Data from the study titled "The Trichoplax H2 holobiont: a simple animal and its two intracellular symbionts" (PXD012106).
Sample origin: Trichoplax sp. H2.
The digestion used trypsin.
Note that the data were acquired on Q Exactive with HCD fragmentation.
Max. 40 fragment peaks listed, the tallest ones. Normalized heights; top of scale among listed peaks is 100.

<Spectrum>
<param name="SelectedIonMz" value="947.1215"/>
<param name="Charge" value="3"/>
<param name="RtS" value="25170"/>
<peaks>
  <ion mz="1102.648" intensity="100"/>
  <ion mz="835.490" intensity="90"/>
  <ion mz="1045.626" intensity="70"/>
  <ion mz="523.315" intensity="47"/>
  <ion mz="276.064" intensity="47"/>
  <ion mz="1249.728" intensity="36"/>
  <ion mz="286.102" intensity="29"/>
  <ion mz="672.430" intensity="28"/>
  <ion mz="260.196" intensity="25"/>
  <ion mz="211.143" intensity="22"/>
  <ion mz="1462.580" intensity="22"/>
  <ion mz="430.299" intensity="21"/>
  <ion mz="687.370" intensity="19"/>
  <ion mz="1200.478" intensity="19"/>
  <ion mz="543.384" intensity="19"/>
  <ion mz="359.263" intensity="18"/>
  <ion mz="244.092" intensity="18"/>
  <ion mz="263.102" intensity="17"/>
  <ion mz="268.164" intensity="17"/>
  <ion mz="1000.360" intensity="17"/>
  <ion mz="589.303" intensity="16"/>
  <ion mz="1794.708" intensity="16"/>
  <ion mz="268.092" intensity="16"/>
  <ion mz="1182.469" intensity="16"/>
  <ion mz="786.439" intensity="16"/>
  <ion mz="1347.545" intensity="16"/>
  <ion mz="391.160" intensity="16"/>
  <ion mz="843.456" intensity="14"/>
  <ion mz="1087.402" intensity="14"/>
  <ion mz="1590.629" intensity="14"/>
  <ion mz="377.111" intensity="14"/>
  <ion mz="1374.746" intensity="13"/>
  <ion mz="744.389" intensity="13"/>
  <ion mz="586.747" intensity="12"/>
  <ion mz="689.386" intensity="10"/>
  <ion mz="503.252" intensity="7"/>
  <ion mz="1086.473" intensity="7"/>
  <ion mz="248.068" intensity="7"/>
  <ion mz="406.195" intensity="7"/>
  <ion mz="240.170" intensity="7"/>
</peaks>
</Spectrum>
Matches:
1. DC(+57.02)TEEDLHSLFDQFGPIYELAVIK (high)
PTMs: carbamidomethylation on C2
Molecular formula: C128H191N29O42S
Intensity explained: 84%
Ion assignments: 260.196 -> y2; 359.263 -> y3; 430.299 -> y4; 543.384 -> y5; 672.430 -> y6; 835.490 -> y7; 1045.626 -> y9; 523.315 -> y9 2+; 1102.648 -> y10; 1249.728 -> y11; 689.386 -> y12 2+; 276.064 -> b2; 377.111 -> b3; 1000.360 -> b8; 1087.402 -> b9; 1200.478 -> b10; 1347.545 -> b11; 1462.580 -> b12; 1590.629 -> b13; 1794.708 -> b15; 1182.469 -> b10-H2O; 248.068 -> a2; 211.143 -> int. PI; 244.092 -> int. DQ; 263.102 -> int. FD; 268.164 -> int. GPI; 391.160 -> int. FDQ; 406.195 -> int. IYE; 687.370 -> int. PIYELA